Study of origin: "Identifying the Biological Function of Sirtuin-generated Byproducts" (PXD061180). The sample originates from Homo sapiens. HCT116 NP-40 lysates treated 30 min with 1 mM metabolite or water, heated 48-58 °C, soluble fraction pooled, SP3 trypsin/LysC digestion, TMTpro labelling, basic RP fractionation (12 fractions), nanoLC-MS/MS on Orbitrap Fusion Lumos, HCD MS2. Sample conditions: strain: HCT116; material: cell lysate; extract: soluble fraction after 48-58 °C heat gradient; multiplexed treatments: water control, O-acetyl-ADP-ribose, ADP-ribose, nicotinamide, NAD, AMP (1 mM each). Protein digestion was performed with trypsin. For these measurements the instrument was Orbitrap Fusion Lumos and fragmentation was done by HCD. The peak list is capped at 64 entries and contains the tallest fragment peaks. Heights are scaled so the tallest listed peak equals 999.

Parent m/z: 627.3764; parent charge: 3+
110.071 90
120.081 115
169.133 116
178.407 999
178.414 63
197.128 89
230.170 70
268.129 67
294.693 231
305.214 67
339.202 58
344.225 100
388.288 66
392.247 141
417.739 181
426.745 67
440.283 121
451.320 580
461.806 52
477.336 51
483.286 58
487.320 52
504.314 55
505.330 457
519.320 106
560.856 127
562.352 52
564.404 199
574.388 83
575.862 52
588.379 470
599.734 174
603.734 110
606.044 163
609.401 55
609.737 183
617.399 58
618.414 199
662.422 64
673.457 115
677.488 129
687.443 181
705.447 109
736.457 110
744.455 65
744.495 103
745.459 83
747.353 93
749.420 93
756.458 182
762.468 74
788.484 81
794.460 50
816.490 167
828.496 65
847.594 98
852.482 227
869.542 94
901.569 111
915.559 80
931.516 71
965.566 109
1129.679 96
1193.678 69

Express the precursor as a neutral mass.
Mass (neutral) 1879.107 Da, computed as (m/z − 1.00728) × 3.

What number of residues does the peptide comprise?
Residues: 11.

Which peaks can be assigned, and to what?
451.320  y1
588.379  y2
294.693  y2^2
687.443  y3
344.225  y3^2
816.490  y4
915.559  y5
392.247  b1
505.330  b2
618.414  b3
705.447  b4
852.482  b5
965.566  b6
1193.678  b8
487.320  b2-H2O
788.484  b5-CH4SO
901.569  b6-CH4SO
1129.679  b8-CH4SO
477.336  a2
606.044  precursor-CH4SO^3
110.071  Imm-H
305.214  whole tag

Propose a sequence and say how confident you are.
1. (+304.21)-SLLSM(+15.99)LVEVHK(+304.21) (very high)

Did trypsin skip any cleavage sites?
Zero.

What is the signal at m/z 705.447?
m/z 705.447: b4, the first 4 residues (SLLS), charge 1+.